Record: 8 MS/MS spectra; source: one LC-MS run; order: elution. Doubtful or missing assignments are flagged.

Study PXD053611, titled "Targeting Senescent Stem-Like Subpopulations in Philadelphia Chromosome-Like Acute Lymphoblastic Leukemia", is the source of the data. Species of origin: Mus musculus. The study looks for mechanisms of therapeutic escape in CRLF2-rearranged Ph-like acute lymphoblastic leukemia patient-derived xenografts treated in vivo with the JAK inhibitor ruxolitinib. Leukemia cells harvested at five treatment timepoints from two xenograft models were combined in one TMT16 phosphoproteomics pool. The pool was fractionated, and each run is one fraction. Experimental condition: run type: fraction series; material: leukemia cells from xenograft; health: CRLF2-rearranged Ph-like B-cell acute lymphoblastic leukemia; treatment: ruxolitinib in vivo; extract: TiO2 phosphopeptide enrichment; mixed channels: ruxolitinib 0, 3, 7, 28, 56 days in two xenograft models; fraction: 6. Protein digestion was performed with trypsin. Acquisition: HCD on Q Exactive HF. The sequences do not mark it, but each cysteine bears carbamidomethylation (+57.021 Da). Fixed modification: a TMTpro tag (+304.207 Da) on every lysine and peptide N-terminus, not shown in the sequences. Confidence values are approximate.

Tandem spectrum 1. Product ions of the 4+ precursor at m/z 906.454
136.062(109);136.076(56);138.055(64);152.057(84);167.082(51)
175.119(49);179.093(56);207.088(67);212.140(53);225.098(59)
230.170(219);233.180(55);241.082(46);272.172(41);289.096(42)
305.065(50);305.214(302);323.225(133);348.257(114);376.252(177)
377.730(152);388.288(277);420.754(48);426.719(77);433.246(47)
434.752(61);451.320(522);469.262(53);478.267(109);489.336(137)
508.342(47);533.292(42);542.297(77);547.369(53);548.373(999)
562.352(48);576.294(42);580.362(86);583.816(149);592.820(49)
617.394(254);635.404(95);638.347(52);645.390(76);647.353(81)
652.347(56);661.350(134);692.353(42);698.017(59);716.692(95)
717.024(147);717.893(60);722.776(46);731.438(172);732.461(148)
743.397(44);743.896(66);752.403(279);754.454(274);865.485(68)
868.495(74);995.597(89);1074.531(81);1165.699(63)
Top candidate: AIQNHSQTHLS[Phospho]PTTCQGIAVLQHS[Phospho]PK as its M+1 isotope, very likely / AIQNHS[Phospho]QTHLSPTTCQGIAVLQHS[Phospho]PK as its M+1 isotope, long shot
Cleavages seen: 13 of 25; Taxon: Mus musculus
Marked peaks (best match): [(548.373, "y2"), (451.320, "y1"), (305.214, "tag ion"), (752.403, "b11-H3PO4²⁺"), (754.454, "y4-H3PO4"), (617.394, "b3"), (376.252, "b1"), (731.438, "b4"), (377.730, "y4-H3PO4²⁺"), (583.816, "b8-H2O²⁺"), (489.336, "b2"), (661.350, "b9²⁺"), (348.257, "a1"), (478.267, "b6²⁺"), (995.597, "y6-H3PO4"), (1074.531, "b17-H3PO4²⁺"), (542.297, "b7²⁺"), (426.719, "y4²⁺"), (868.495, "b5"), (207.088, "HS-H2O internal"), (1165.699, "y8-H3PO4"), (434.752, "b5²⁺"), (717.893, "b10²⁺"), (225.098, "HS internal"), (652.347, "b9-H2O²⁺"), (469.262, "b6-H2O²⁺"), (305.065, "HS[Phospho] internal"), (592.820, "b8²⁺"), (289.096, "CQ internal"), (533.292, "b7-H2O²⁺")]

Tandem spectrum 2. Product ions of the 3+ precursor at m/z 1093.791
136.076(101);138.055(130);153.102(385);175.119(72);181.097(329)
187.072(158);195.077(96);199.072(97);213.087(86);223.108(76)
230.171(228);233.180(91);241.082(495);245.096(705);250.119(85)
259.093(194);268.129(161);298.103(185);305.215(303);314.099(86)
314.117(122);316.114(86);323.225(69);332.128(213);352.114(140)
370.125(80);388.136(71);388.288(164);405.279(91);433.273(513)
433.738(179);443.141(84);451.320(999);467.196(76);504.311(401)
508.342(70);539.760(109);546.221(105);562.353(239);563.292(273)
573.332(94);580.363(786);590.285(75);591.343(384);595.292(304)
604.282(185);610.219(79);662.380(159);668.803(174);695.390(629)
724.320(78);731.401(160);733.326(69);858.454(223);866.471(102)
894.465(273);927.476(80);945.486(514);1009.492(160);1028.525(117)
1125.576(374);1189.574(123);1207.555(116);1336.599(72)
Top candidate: QASAS[Phospho]YDS[Phospho]EEEEEGLPM[Oxidation]SYDEK as its M+1 isotope, very likely
Cleavages seen: 10 of 21; Taxon: Mus musculus
Marked peaks: [(451.320, "y1"), (580.363, "y2"), (245.096, "PM[Oxidation] internal"), (695.390, "y3"), (945.486, "y5"), (433.273, "b1"), (241.082, "EE-H2O internal"), (504.311, "b2"), (591.343, "b3"), (1125.576, "y7-CH4SO"), (595.292, "y7²⁺"), (305.215, "tag ion"), (563.292, "y7-CH4SO²⁺"), (894.465, "b6-H3PO4"), (562.353, "y2-H2O"), (858.454, "y4"), (332.128, "PM[Oxidation]S internal"), (259.093, "EE internal"), (298.103, "EEG-H2O internal"), (1009.492, "b7-H3PO4"), (731.401, "b5-H3PO4"), (662.380, "b4"), (187.072, "EG internal"), (1189.574, "y7"), (314.117, "PM[Oxidation]S-H2O internal"), (1028.525, "y6-CH4SO"), (136.076, "immonium Y"), (573.332, "b3-H2O"), (405.279, "a1"), (316.114, "EEG internal"), (927.476, "y5-H2O"), (370.125, "EEE-H2O internal"), (610.219, "PM[Oxidation]SYD internal"), (388.136, "EEE internal")]

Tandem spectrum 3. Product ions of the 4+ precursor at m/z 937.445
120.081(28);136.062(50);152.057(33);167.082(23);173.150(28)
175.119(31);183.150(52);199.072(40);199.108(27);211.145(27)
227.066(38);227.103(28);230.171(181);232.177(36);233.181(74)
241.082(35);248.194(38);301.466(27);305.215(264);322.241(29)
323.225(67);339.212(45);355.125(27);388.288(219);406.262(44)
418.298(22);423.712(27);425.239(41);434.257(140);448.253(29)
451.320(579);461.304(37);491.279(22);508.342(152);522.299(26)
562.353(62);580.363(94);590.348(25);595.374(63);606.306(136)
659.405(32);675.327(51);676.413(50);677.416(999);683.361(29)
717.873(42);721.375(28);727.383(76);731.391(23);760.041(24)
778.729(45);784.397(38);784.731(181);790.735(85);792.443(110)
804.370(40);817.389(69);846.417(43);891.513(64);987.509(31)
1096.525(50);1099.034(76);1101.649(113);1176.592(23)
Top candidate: EGDS[Phospho]EKES[Phospho]EKS[Phospho]DGDPIVDPEK, very likely
Cleavages seen: 10 of 20; Taxon: Mus musculus
Marked peaks: [(677.416, "y3"), (451.320, "y1"), (305.215, "tag ion"), (434.257, "b1"), (606.306, "b3"), (1101.649, "y7"), (792.443, "y4"), (580.363, "y2"), (891.513, "y5"), (562.353, "y2-H2O"), (183.150, "PI-CO internal"), (675.327, "b4-H3PO4"), (1096.525, "b10²⁺"), (339.212, "y3²⁺"), (406.262, "a1"), (425.239, "DPIV internal"), (804.370, "b5-H3PO4"), (659.405, "y3-H2O"), (683.361, "b7-H3PO4²⁺"), (227.103, "PE internal"), (211.145, "PI internal"), (199.108, "PE-CO internal"), (491.279, "b2")]

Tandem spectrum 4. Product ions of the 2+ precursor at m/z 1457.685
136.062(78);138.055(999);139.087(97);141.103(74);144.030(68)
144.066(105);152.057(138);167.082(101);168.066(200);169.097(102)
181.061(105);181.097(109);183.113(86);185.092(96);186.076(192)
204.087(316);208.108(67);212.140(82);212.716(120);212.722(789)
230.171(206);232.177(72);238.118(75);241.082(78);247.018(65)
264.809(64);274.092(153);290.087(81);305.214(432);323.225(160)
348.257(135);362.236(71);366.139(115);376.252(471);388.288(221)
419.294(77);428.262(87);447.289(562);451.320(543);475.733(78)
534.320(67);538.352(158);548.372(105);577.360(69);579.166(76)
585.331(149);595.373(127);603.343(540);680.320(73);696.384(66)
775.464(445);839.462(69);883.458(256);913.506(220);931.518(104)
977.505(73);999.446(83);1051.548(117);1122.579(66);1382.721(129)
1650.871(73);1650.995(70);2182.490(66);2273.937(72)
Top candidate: AASS[Phospho]PSNPAALPVASDSS[Phospho]PM[Oxidation]GSK as its M+1 isotope, toss-up / AASS[Phospho]PSNPAALPVAS[Phospho]DSSPM[Oxidation]GSK as its M+1 isotope, long shot / AASS[Phospho]PSNPAALPVASDS[Phospho]SPM[Oxidation]GSK as its M+1 isotope, long shot / AASSPS[Phospho]NPAALPVASDSS[Phospho]PM[Oxidation]GSK as its M+1 isotope, long shot
Marked peaks (best match): [(447.289, "b2"), (451.320, "y1"), (603.343, "b4-H3PO4"), (376.252, "b1"), (775.464, "y5-CH4SO"), (305.214, "tag ion"), (538.352, "y2"), (348.257, "a1"), (595.373, "y3"), (999.446, "b7"), (419.294, "a2"), (839.462, "y5"), (577.360, "y3-H2O"), (534.320, "b3")]

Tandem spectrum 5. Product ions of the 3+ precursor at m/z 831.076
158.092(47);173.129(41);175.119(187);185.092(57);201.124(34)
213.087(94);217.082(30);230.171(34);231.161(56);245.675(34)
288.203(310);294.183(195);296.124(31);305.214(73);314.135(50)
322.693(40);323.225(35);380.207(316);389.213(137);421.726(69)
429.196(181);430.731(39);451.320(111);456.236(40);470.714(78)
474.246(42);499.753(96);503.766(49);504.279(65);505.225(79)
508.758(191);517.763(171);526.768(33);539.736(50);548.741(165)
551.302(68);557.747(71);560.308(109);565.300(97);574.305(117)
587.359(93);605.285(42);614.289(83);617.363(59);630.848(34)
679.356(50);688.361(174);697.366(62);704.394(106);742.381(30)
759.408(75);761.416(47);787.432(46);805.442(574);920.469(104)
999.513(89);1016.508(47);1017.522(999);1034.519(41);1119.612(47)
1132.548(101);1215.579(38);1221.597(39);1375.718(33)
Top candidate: RGS[Phospho]GDTSSLIDPDTSLSELR as its M+1 isotope, near certain
Cleavages seen: 11 of 19; Taxon: Mus musculus
Marked peaks: [(1017.522, "y9"), (805.442, "y7"), (380.207, "b5-H3PO4²⁺"), (288.203, "y2"), (294.183, "b3-H3PO4²⁺"), (175.119, "y1"), (429.196, "b5²⁺"), (688.361, "b11-H3PO4²⁺"), (517.763, "b8-H3PO4²⁺"), (574.305, "b9-H3PO4²⁺"), (704.394, "y6"), (920.469, "y8"), (1132.548, "y10"), (213.087, "DP internal"), (587.359, "b3-H3PO4"), (999.513, "y9-H2O"), (614.289, "b9-H2O²⁺"), (470.714, "b6-H2O²⁺"), (759.408, "b5-H3PO4"), (305.214, "tag ion"), (557.747, "b8-H2O²⁺"), (504.279, "y4"), (617.363, "y5"), (185.092, "DP-CO internal"), (231.161, "b1²⁺"), (314.135, "PDT internal"), (158.092, "y1-NH3"), (787.432, "y7-H2O"), (474.246, "b7-H3PO4²⁺"), (1034.519, "b8-H3PO4"), (173.129, "SL-CO internal"), (322.693, "b4-H3PO4²⁺"), (430.731, "b6-H3PO4²⁺"), (630.848, "b10-H3PO4²⁺"), (201.124, "SL internal"), (1375.718, "b11-H3PO4"), (296.124, "PDT-H2O internal"), (217.082, "DT internal")]

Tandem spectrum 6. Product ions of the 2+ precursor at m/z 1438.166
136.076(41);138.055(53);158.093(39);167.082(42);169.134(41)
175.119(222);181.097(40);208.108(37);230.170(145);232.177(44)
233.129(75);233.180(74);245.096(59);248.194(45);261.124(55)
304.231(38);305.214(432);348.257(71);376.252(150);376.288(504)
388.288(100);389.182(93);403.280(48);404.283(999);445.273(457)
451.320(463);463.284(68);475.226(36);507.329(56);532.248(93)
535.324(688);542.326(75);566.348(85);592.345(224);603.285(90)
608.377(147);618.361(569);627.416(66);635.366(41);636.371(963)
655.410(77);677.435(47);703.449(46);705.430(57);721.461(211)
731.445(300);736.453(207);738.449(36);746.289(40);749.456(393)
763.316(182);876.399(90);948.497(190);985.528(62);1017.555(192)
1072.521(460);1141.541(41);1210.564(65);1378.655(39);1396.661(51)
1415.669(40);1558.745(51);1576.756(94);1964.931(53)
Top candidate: VMTIPYQPM[Oxidation]PASS[Phospho]PVICAGGQDR, very likely
Cleavages seen: 11 of 22; Taxon: Mus musculus
Marked peaks: [(404.283, "b1"), (636.371, "b3"), (535.324, "b2"), (618.361, "b3-H2O"), (376.288, "a1"), (1072.521, "y10"), (305.214, "tag ion"), (749.456, "b4"), (731.445, "b4-H2O"), (175.119, "y1"), (721.461, "a4"), (763.316, "y7"), (608.377, "a3"), (532.248, "y5"), (389.182, "PYQ internal"), (603.285, "y6"), (876.399, "y8"), (233.129, "PY-CO internal"), (245.096, "PM[Oxidation] internal"), (507.329, "a2"), (261.124, "PY internal"), (1396.661, "y14-H3PO4"), (1141.541, "y11-H3PO4"), (136.076, "immonium Y"), (746.289, "y7-NH3"), (158.093, "y1-NH3"), (475.226, "y4")]

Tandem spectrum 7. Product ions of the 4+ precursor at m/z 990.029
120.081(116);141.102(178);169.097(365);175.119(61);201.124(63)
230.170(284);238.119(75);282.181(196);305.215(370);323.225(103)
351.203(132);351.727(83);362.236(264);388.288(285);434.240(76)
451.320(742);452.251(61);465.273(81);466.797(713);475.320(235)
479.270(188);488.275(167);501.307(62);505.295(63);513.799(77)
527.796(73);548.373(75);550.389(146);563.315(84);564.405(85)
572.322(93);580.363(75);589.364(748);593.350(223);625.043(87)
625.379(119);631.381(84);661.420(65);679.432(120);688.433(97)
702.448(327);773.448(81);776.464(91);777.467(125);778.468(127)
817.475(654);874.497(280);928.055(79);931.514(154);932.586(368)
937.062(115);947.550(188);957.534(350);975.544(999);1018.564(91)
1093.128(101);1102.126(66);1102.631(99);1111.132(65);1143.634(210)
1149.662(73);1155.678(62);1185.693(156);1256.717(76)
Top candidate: GLNLDGTPALSTLGGFS[Phospho]PASKPSS[Phospho]PREVK as its M+1 isotope, toss-up / GLNLDGTPALS[Phospho]TLGGFSPASKPSS[Phospho]PREVK as its M+1 isotope, long shot / GLNLDGTPALST[Phospho]LGGFSPASKPSS[Phospho]PREVK as its M+1 isotope, long shot
Taxon: Mus musculus
Marked peaks (best match): [(975.544, "b7"), (589.364, "b3"), (451.320, "y1"), (466.797, "y5²⁺"), (817.475, "b5"), (305.215, "tag ion"), (932.586, "y5"), (169.097, "PA internal"), (957.534, "b7-H2O"), (702.448, "b4"), (874.497, "b6"), (362.236, "b1"), (475.320, "b2"), (593.350, "y8-H3PO4²⁺"), (1143.634, "b9"), (282.181, "PAL internal"), (947.550, "a7"), (141.102, "PA-CO internal"), (1185.693, "y8-H3PO4"), (550.389, "y2"), (679.432, "y3"), (120.081, "immonium F"), (937.062, "y12-H3PO4²⁺"), (688.433, "PASK internal"), (1256.717, "b10"), (661.420, "y3-H2O"), (201.124, "LS internal"), (501.307, "y6-H3PO4²⁺")]

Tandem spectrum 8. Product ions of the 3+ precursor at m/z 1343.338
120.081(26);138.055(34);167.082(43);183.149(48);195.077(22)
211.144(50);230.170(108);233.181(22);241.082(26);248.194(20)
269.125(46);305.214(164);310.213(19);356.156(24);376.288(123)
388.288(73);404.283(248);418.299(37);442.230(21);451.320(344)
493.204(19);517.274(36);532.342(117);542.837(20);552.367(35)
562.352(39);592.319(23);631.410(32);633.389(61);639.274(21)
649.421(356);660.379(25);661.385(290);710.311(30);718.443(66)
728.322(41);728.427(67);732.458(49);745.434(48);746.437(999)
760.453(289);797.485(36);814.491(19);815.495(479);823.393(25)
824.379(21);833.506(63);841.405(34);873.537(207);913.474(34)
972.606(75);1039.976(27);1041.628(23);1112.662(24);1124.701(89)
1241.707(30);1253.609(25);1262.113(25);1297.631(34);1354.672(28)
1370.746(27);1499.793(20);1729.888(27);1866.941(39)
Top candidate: VQEVLVS[Phospho]AEEETEHPGNSATEALPLVPS[Phospho]PTK as its M+1 isotope, near certain
Cleavages seen: 10 of 30; Taxon: Mus musculus
Marked peaks: [(815.495, "y5-H3PO4"), (649.421, "y3"), (451.320, "y1"), (661.385, "b3"), (760.453, "b4"), (404.283, "b1"), (873.537, "b5"), (305.214, "tag ion"), (376.288, "a1"), (532.342, "b2"), (1124.701, "y8-H3PO4"), (972.606, "b6"), (718.443, "y4-H3PO4"), (633.389, "a3"), (211.144, "LP internal"), (732.458, "a4"), (183.149, "LP-CO internal"), (269.125, "PGN internal"), (1866.941, "b14-H3PO4"), (552.367, "y2"), (913.474, "y5"), (1297.631, "b22-H3PO4²⁺"), (631.410, "y3-H2O"), (1241.707, "b9-H3PO4"), (1729.888, "b13-H3PO4"), (1370.746, "b10-H3PO4"), (1262.113, "b21-H3PO4²⁺"), (356.156, "PGNS internal"), (1112.662, "b8-H3PO4"), (1041.628, "b7-H3PO4"), (1499.793, "b11-H3PO4"), (310.213, "PLV internal")]